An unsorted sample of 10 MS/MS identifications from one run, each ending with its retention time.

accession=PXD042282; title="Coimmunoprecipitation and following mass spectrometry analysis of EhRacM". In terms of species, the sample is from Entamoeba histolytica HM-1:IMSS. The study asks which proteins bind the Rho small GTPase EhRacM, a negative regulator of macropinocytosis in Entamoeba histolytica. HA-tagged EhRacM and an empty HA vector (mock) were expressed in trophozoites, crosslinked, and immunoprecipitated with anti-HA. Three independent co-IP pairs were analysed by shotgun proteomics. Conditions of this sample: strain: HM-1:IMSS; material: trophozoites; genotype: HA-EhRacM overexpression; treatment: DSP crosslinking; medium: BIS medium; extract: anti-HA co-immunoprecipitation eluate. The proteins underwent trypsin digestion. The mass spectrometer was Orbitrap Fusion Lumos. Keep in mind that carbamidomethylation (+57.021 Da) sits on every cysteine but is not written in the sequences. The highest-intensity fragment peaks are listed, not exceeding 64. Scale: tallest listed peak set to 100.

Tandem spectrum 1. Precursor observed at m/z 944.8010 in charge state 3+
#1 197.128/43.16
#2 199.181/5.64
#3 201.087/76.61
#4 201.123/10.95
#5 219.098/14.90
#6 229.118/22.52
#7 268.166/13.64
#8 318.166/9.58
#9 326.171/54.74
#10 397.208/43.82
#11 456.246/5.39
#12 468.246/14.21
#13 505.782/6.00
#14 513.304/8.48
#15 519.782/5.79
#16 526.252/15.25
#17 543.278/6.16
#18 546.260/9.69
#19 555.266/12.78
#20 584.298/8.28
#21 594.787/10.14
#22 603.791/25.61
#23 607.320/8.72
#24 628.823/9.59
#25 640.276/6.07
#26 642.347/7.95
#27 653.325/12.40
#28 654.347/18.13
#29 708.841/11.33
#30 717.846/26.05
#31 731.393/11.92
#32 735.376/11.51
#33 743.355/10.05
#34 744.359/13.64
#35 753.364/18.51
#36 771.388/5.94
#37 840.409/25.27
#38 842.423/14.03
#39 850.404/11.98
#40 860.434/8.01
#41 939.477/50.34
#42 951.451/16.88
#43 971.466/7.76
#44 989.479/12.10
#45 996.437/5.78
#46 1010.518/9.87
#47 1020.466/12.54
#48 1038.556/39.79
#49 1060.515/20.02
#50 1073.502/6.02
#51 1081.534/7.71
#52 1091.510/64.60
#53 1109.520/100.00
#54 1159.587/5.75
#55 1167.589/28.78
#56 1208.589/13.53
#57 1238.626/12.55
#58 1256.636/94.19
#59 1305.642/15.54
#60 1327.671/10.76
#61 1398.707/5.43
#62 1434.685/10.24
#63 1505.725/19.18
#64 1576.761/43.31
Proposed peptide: LLDQHQDTSAPVEAAPVAEEKGEVVEA (secure, 98%)
Labelled peaks: b10 at 1109.52, y12 at 1256.64, y2-H2O at 201.09, b10-H2O at 1091.51, internal PVE at 326.17, internal APVE at 397.21, b15 at 1576.76, internal PV at 197.13, b13²⁺ at 717.85, b11²⁺ at 603.79, internal LD at 229.12, y10 at 1060.52, b14 at 1505.73, b14²⁺ at 753.36, internal PVAEEK at 654.35, b8 at 951.45, b12 at 1305.64, internal PVAEE at 526.25, y2 at 219.10, internal PVEAA at 468.25, y8-H2O at 842.42, internal APV at 268.17, b14-H2O²⁺ at 744.36, b23²⁺ at 1208.59, b10²⁺ at 555.27, y12-H2O at 1238.63, b9-H2O at 1020.47, b12²⁺ at 653.33, y9 at 989.48, b7 at 850.40, y7 at 731.39, b6 at 735.38, b13-H2O²⁺ at 708.84, internal LD-CO at 201.12, y13 at 1327.67, b13 at 1434.69, b11-H2O²⁺ at 594.79, b10-H2O²⁺ at 546.26, y12²⁺ at 628.82, y3 at 318.17, b5 at 607.32, y8 at 860.43, y9-H2O at 971.47, a10 at 1081.53, y11 at 1159.59, a2 at 199.18, y14 at 1398.71
Retention time: 54.9 min

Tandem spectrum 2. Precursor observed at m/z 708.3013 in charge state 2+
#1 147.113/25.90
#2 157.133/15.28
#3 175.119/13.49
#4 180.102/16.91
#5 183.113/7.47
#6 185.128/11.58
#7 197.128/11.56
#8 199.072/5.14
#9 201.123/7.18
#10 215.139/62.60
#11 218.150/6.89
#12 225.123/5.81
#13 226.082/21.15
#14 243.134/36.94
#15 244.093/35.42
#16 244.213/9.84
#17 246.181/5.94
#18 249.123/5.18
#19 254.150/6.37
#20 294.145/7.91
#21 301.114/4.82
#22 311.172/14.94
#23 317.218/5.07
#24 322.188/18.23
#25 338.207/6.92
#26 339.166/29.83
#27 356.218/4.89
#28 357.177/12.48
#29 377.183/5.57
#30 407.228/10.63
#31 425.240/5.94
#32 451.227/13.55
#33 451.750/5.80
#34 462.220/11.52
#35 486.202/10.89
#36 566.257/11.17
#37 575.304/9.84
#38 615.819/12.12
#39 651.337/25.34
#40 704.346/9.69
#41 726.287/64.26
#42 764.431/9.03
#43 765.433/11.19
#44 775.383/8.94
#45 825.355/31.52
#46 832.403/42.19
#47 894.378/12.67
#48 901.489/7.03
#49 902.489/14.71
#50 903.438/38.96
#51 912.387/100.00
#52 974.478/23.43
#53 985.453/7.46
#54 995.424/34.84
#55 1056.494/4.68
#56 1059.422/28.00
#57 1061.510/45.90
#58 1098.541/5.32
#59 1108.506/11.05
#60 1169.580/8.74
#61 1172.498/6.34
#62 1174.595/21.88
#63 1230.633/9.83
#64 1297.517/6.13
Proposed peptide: ENLM[+15.9949]SVCDEFR (secure, 99%)
Labelled peaks: y7 at 912.39, y5 at 726.29, b2 at 244.09, y8-CH4SO at 995.42, y6 at 825.36, b3-H2O at 339.17, y8 at 1059.42, b2-H2O at 226.08, y2 at 322.19, y3 at 451.23, y1 at 175.12, y7-H2O at 894.38, b3 at 357.18, y4 at 566.26, y9-CH4SO at 1108.51, b4-H2O at 486.20, y9 at 1172.50
Retention time: 56.0 min

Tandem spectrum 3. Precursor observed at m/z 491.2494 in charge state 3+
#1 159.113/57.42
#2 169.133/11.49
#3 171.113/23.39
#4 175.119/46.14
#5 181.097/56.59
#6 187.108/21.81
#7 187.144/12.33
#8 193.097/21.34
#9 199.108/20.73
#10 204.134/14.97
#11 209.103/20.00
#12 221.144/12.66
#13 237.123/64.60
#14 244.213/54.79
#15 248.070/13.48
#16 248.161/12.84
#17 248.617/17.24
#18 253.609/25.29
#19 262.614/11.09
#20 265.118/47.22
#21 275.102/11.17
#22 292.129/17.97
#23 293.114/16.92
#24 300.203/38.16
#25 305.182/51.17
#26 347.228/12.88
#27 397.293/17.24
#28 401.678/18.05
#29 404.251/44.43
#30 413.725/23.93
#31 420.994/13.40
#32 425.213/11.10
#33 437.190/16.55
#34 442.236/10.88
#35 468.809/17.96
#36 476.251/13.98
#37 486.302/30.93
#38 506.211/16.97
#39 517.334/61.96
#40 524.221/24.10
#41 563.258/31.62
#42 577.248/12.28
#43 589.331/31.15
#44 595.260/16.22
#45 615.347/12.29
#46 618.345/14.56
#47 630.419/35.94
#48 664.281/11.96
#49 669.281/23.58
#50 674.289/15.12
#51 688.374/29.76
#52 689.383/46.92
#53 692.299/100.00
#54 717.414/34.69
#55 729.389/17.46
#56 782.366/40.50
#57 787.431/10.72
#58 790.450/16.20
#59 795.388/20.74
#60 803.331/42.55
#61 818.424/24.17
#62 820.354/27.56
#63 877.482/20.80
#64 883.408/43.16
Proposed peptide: AHNNSASCILVGTK (secure, 99%)
Labelled peaks: y5 at 517.33, y3 at 305.18, y4 at 404.25, y6 at 630.42, b5-H2O²⁺ at 253.61, b5 at 524.22, y8 at 877.48, b2 at 209.10, b5-H2O at 506.21, b4 at 437.19, b6 at 595.26, y7 at 790.45, y2 at 248.16, b6-H2O at 577.25, b7-H2O at 664.28, b5²⁺ at 262.61
Retention time: 36.3 min

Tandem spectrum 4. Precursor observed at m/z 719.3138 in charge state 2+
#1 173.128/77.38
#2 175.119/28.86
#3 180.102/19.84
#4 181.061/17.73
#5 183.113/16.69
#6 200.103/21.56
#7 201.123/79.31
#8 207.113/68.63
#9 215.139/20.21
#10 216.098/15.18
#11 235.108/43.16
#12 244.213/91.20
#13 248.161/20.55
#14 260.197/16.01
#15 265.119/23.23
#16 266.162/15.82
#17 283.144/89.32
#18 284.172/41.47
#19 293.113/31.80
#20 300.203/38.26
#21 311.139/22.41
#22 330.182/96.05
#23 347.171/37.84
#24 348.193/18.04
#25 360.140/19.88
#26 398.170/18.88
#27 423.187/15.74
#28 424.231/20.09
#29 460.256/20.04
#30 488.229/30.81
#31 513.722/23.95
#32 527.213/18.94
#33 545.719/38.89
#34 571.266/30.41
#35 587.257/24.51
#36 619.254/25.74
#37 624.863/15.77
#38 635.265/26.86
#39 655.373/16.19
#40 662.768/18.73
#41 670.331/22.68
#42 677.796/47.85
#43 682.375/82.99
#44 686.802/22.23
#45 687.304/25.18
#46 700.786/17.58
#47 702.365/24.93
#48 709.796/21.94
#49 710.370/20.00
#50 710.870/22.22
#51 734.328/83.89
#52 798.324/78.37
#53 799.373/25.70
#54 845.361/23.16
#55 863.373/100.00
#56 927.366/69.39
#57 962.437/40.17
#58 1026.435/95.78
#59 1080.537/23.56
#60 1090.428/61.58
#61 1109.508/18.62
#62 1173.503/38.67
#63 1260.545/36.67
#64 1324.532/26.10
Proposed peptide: ISFYEYM[+15.9949]GM[+15.9949]HK (secure, 99%)
Labelled peaks: y7-CH4SO at 863.37, b3-H2O at 330.18, y8-CH4SO at 1026.44, y6-CH4SO at 734.33, b2 at 201.12, y6 at 798.32, a2 at 173.13, y7 at 927.37, y8 at 1090.43, y2 at 284.17, y8²⁺ at 545.72, y9-CH4SO at 1173.50, y4 at 488.23, y5-CH4SO at 571.27, y5 at 635.27, y10 at 1324.53, y9²⁺ at 619.25, y9-CH4SO²⁺ at 587.26, y8-CH4SO²⁺ at 513.72, y4-CH4SO at 424.23, internal SFYE at 527.21, internal SFY at 398.17, y10²⁺ at 662.77, b3 at 348.19, b2-H2O at 183.11, y2-H2O at 266.16
Retention time: 48.8 min

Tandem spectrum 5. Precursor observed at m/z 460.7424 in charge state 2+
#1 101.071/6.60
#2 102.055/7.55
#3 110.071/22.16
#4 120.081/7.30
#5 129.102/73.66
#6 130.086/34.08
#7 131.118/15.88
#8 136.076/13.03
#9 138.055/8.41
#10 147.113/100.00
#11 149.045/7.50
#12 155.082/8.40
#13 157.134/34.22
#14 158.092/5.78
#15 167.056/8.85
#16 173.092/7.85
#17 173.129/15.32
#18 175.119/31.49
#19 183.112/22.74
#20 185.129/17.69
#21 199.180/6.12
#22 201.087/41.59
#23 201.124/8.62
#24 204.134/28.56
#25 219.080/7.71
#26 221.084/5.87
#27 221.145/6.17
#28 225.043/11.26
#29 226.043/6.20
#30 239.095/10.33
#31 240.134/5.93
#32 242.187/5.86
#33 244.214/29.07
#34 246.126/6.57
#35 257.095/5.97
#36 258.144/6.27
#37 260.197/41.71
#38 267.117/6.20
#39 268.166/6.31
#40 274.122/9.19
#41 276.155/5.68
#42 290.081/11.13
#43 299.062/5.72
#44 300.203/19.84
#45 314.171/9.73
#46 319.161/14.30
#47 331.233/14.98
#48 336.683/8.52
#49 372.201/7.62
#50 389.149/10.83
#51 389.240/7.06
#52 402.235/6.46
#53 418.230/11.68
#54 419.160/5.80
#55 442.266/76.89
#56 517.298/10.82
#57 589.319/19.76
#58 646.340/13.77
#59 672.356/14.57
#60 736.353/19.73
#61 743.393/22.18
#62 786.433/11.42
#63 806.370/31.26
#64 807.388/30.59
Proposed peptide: LAM[+15.9949]AEIEK (secure, 99%)
Labelled peaks: y1 at 147.11, y1-H2O at 129.10, a2 at 157.13, y1-NH3 at 130.09, y7 at 807.39, y7-CH4SO at 743.39, y5 at 589.32, y6 at 736.35, b2 at 185.13, y6-CH4SO at 672.36, internal AEI at 314.17, Imm-E at 102.06, y3 at 389.24, b3-CH4SO at 268.17, y2-H2O at 258.14, internal AM[+15.9949]AE at 419.16, y2 at 276.16
Retention time: 30.3 min

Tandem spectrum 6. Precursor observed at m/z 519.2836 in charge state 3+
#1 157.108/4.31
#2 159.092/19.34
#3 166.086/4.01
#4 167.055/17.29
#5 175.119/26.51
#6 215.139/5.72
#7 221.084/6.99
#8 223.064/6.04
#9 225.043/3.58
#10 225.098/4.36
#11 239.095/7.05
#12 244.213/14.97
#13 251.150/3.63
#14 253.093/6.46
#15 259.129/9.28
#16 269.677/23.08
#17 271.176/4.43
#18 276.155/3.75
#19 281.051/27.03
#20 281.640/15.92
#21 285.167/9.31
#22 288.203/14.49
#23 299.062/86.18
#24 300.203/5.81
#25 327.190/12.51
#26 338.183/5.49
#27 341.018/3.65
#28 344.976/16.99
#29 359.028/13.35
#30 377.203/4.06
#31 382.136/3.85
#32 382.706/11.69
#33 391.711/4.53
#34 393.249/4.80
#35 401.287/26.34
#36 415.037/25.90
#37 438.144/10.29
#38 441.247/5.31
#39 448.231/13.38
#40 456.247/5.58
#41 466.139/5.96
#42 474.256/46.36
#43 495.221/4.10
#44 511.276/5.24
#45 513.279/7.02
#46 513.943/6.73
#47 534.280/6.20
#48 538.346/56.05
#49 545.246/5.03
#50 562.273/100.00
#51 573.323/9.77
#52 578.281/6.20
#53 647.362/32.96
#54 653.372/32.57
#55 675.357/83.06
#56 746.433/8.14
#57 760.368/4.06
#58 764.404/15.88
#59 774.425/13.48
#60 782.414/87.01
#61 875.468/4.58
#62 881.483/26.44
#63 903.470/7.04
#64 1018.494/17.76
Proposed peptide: RQYNLVEDHLLR (secure, 99%)
Labelled peaks: b4 at 562.27, y6 at 782.41, b5 at 675.36, y4 at 538.35, a5 at 647.36, y5 at 653.37, y1 at 175.12, y7 at 881.48, y3 at 401.29, y4²⁺ at 269.68, b8 at 1018.49, b4²⁺ at 281.64, y6-H2O at 764.40, y2 at 288.20, b6 at 774.43, b3 at 448.23, y5²⁺ at 327.19, y6-H2O²⁺ at 382.71, b2 at 285.17, a6 at 746.43, b7 at 903.47, parent-H2O³⁺ at 513.28, internal DH at 253.09, b9²⁺ at 578.28, a4 at 534.28, internal NLVE at 456.25, b5²⁺ at 338.18, y7²⁺ at 441.25, b4-NH3 at 545.25, a7 at 875.47, y6²⁺ at 391.71, y2-NH3 at 271.18, internal DH-CO at 225.10, y1-H2O at 157.11, internal EDHL at 495.22, internal EDH at 382.14, internal HL at 251.15
Retention time: 51.3 min

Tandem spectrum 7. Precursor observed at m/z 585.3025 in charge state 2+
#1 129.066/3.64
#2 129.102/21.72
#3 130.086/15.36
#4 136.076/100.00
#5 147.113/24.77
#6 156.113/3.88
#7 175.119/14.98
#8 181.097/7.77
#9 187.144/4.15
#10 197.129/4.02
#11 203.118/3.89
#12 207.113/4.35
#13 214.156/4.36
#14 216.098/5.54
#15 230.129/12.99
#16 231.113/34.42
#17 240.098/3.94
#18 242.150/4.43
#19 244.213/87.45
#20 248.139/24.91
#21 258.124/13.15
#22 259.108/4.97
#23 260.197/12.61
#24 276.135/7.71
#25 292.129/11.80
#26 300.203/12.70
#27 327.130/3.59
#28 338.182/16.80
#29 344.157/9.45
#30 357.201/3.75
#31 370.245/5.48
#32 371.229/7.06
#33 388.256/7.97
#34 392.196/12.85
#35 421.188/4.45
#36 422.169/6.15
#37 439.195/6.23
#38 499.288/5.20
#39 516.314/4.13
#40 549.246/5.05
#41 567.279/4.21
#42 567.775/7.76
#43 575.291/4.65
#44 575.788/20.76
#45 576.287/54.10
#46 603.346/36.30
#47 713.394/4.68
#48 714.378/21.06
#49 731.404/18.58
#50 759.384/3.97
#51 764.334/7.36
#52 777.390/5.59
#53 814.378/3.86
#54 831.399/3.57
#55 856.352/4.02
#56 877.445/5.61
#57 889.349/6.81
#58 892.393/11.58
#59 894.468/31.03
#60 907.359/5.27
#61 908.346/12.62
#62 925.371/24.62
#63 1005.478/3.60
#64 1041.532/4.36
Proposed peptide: QFYQSQQLK (secure, 99%)
Labelled peaks: Imm-Y at 136.08, y5 at 603.35, y7 at 894.47, a2 at 248.14, y1 at 147.11, y1-H2O at 129.10, y6-NH3 at 714.38, y6 at 731.40, y1-NH3 at 130.09, b2-H2O at 258.12, y2 at 260.20, internal YQ at 292.13, b7-H2O at 892.39, internal QSQ at 344.16, y3 at 388.26, b2 at 276.14, b6-H2O at 764.33, y3-NH3 at 371.23, b3 at 439.20, b3-NH3 at 422.17, y7-NH3 at 877.45, internal QS at 216.10, y3-H2O at 370.25, y4-NH3 at 499.29, b4-H2O at 549.25, b2-NH3 at 259.11, y6-H2O at 713.39, b3-H2O at 421.19, internal QL at 242.15, internal QL-CO at 214.16, y8 at 1041.53, y4 at 516.31, y6-H2O²⁺ at 357.20, b8-H2O at 1005.48
Retention time: 39.1 min

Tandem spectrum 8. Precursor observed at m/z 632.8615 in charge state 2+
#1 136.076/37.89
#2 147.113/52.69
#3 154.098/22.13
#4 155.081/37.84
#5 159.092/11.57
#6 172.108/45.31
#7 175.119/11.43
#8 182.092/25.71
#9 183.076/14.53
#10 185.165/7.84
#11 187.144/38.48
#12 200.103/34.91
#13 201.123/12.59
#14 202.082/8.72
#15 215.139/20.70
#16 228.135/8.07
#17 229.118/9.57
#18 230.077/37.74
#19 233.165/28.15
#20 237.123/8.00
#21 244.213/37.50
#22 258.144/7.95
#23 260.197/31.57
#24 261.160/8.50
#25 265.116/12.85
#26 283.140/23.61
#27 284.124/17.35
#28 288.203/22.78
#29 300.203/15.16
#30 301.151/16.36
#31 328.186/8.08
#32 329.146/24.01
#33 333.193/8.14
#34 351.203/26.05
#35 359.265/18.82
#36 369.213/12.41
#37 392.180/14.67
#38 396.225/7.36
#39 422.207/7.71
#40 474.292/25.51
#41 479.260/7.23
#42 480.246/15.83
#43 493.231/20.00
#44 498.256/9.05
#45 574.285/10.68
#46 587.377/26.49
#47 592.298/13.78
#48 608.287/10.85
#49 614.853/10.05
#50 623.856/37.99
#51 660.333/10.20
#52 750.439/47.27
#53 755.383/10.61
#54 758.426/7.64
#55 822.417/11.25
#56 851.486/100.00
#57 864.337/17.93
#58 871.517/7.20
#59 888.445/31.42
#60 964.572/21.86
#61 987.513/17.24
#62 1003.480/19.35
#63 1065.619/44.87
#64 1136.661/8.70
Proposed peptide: QATITYIDVLK (secure, 99%)
Labelled peaks: y7 at 851.49, y1 at 147.11, y6 at 750.44, a2 at 172.11, y9 at 1065.62, internal TI-CO at 187.14, parent-H2O²⁺ at 623.86, Imm-Y at 136.08, b2 at 200.10, y2 at 260.20, b8-H2O at 888.45, y5 at 587.38, b2-H2O at 182.09, y4 at 474.29, b3-H2O at 283.14, y8 at 964.57, internal TI at 215.14, internal TYID at 493.23, y3 at 359.27, b3-NH3 at 284.12, b9-H2O at 987.51, b3 at 301.15, internal YID at 392.18, b2-NH3 at 183.08, internal TY at 265.12, internal ID-CO at 201.12, b6-H2O at 660.33, internal ID at 229.12, b5-NH3 at 498.26, y10 at 1136.66, internal IDV at 328.19, internal TY-CO at 237.12, b4-H2O at 396.23
Probable co-eluting peptide: NDVLTLWM[+15.9949]QK, 2+, precursor 632.32. Ions: b2 at 230.08, b3 at 329.15, y3 at 422.21, y4 at 608.29, y6 at 822.42
Retention time: 67.8 min

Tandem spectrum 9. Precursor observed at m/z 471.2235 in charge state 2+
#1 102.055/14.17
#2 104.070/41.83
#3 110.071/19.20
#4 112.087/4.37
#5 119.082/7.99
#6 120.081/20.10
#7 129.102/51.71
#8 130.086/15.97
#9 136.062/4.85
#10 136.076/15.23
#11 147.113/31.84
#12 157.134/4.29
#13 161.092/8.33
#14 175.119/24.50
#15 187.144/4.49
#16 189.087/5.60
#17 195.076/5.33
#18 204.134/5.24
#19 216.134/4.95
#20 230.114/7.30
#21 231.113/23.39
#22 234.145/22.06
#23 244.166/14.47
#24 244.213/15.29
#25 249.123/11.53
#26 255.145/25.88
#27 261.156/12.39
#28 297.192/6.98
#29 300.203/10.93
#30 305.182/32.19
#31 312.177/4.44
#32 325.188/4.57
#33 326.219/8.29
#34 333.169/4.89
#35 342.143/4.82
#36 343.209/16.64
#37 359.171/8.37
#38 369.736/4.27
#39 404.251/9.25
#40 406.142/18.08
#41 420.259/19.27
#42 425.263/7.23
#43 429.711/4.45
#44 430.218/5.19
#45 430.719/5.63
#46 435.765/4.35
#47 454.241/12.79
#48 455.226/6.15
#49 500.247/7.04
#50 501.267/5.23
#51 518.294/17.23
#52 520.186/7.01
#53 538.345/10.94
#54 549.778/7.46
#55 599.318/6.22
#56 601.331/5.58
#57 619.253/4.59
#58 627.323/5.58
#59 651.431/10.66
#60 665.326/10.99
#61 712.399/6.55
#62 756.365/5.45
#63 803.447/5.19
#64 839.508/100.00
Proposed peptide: EFM[+15.9949]NVASK (secure, 99%)
Labelled peaks: y1-H2O at 129.10, y3 at 305.18, y1 at 147.11, y2 at 234.15, Imm-F at 120.08, b3-H2O at 406.14, y5 at 518.29, y1-NH3 at 130.09, a1 at 102.06, a2 at 249.12, y6 at 665.33, y4 at 404.25, b4-H2O at 520.19, y6-CH4SO at 601.33, y5-NH3 at 501.27, y2-H2O at 216.13, y6²⁺ at 333.17, b5-H2O at 619.25
Retention time: 27.5 min

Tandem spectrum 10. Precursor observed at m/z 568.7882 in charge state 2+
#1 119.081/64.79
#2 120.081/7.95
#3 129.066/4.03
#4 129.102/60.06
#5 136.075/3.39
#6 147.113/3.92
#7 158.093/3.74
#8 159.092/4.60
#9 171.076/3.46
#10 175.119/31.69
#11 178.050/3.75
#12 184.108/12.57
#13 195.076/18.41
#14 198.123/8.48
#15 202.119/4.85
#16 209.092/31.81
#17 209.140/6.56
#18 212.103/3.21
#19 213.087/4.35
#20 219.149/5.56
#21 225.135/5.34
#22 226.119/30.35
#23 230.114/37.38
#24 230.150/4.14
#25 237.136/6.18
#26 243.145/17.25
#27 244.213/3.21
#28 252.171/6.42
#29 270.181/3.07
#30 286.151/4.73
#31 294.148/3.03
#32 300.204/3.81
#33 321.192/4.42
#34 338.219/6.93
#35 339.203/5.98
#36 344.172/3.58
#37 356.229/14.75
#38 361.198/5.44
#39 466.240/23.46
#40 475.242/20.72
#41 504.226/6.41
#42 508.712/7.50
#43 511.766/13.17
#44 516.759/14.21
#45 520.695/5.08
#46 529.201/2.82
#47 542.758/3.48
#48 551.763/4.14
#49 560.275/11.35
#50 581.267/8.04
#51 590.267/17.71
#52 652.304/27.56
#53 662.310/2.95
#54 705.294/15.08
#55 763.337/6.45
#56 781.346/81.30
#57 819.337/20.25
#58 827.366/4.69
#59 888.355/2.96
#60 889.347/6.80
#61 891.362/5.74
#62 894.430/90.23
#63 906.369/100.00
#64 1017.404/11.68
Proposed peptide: NKLEADYQR (secure, 99%)
Labelled peaks: y7 at 894.43, y6 at 781.35, y1 at 175.12, b2-NH3 at 226.12, y5 at 652.30, y3 at 466.24, b2 at 243.15, b3 at 356.23, y8²⁺ at 511.77, parent-NH3²⁺ at 560.28, y4 at 581.27, b3-H2O at 338.22, y6-H2O at 763.34, b3-NH3 at 339.20, b2-H2O at 225.14, y2-NH3 at 286.15, y1-NH3 at 158.09, Imm-Y at 136.08
Probable co-eluting peptide: TQSNDDNWR, 2+, precursor 568.24. Ions: b2 at 230.11, y2 at 361.20, y3 at 475.24, y4 at 590.27, y5 at 705.29, y6 at 819.34, y7 at 906.37
Retention time: 26.6 min